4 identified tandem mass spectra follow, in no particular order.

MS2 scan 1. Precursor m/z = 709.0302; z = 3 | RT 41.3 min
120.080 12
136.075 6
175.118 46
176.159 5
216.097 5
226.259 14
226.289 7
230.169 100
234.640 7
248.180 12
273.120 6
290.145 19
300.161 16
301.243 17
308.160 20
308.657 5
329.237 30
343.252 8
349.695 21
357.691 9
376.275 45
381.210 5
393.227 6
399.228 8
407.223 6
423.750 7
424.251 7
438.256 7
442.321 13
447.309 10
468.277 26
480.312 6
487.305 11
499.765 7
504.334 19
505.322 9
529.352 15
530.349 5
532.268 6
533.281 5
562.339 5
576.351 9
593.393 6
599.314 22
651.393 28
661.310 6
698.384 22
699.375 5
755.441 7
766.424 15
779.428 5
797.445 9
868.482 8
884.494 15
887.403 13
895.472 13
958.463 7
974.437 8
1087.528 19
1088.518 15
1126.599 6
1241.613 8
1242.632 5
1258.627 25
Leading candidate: (tmt)-THMVVANTM(ox)EDFQK(tmt) (prob. 99%)
Peak annotations:
  120.080 immonium F
  230.169 whole tag
  234.640 b2++
  300.161 b3++
  349.695 b4++
  376.275 y1
  399.228 b5++
  468.277 b2
  487.305 y2-NH3
  504.334 y2
  533.281 b8-H2O++
  599.314 b3
  651.393 y3
  698.384 b4
  766.424 y4
  797.445 b5
  868.482 b6
  895.472 y5

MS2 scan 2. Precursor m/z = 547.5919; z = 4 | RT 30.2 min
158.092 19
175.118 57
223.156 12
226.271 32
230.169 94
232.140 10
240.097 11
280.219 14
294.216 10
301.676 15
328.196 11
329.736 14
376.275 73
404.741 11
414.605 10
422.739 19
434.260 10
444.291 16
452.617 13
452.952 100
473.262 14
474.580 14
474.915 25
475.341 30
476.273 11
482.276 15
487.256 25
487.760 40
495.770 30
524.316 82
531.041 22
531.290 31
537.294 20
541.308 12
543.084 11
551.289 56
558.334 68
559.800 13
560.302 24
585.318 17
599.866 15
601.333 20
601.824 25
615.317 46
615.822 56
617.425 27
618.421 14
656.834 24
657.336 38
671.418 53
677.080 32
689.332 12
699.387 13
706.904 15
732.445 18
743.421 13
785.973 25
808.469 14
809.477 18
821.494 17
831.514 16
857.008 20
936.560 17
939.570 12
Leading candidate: (tmt)-K(tmt)APK(tmt)EDVDAAVK(tmt) (prob. 99%)
Peak annotations:
  230.169 whole tag
  294.216 b1++
  329.736 b2++
  376.275 y1
  414.605 b5+++
  452.952 b6+++
  475.341 y2
  524.316 b8+++
  543.084 parent-H2O++++
  699.387 PK(tmt)ED internal
  732.445 y5
  785.973 b8++
  821.494 b9++
  831.514 y6
  857.008 b10++

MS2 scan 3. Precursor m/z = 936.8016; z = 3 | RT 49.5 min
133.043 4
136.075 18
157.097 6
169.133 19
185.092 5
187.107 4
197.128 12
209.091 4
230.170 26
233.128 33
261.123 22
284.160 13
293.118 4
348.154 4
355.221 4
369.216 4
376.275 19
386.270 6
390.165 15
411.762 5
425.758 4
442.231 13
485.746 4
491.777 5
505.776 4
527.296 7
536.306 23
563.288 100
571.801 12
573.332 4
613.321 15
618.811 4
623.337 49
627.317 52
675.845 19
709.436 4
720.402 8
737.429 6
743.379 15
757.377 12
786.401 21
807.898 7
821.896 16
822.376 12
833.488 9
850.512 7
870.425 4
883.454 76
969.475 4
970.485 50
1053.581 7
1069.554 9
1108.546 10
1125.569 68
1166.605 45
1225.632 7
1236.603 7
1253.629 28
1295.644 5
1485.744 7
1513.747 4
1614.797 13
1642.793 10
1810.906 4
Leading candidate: (tmt)-RGFFIC(cam)DQPYEPVSPYSC(cam)K(tmt) (prob. 99%)
Peak annotations:
  133.043 immonium C(cam)
  136.075 immonium Y
  157.097 SP-CO internal
  169.133 PV-CO internal
  185.092 SP internal
  187.107 VS internal
  197.128 PV internal
  230.170 whole tag
  233.128 PY-CO internal
  261.123 PY internal
  284.160 PVS internal
  348.154 SPY internal
  369.216 b4++
  376.275 y1
  386.270 b1
  390.165 PYE internal
  425.758 b5++
  442.231 y5++
  485.746 y6++
  505.776 b6++
  536.306 y2
  563.288 b7++
  573.332 b3-NH3
  623.337 y3
  627.317 b8++
  675.845 b9++
  709.436 a4
  720.402 b4-NH3
  737.429 b4
  757.377 b10++
  786.401 y4
  821.896 b11++
  833.488 b5-NH3
  850.512 b5
  870.425 b12++
  883.454 y5
  970.485 y6
  1069.554 y7
  1108.546 b7-NH3
  1125.569 b7
  1166.605 y8
  1225.632 a8
  1236.603 b8-NH3
  1253.629 b8
  1295.644 y9
  1485.744 a10
  1513.747 b10
  1614.797 a11
  1642.793 b11

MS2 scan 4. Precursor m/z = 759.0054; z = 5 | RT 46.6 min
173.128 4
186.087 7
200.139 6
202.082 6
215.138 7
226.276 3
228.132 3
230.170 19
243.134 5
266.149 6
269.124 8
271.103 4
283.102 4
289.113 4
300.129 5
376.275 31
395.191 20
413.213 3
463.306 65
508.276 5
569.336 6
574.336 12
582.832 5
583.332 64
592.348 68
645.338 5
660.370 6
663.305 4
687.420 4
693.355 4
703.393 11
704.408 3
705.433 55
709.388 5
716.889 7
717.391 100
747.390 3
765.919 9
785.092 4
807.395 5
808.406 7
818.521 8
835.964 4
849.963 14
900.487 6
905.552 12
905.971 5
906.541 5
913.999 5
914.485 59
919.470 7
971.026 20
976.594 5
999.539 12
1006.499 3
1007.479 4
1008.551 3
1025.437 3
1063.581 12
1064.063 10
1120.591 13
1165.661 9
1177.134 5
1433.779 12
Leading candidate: (tmt)-TGQEYK(tmt)PGNPPAEIGQNISSNSSASILESK(tmt) (prob. 99%)
Peak annotations:
  186.087 GQ internal
  200.139 NI-CO internal
  202.082 SN internal
  215.138 EI-CO internal
  228.132 NI internal
  230.170 whole tag
  243.134 EI internal
  266.149 PPA internal
  269.124 PGN internal
  271.103 SSN-H2O internal
  289.113 SSN internal
  300.129 GQN internal
  376.275 y1
  395.191 PPAE internal
  413.213 IGQN internal
  463.306 y2
  508.276 PPAEI internal
  574.336 y3-H2O
  583.332 b6++
  592.348 y3
  645.338 b4
  660.370 b8++
  687.420 y4-H2O
  705.433 y4
  717.391 b9++
  765.919 b10++
  808.406 b5
  818.521 y5
  849.963 b12++
  905.552 y6
  905.971 b13-NH3++
  914.485 b13++
  971.026 b14++
  976.594 y7
  999.539 b15++
  1120.591 b17++
  1165.661 b6
  1177.134 b18++
  1433.779 b9

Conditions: The sample is from Homo sapiens. Conditions of this sample: strain: SaOS-2; material: osteosarcoma cells; tmt mix: MST4 overexpression and empty vector control, three replicates each. Proteins were proteolysed with trypsin. MS/MS on Orbitrap Fusion, fragmentation by HCD.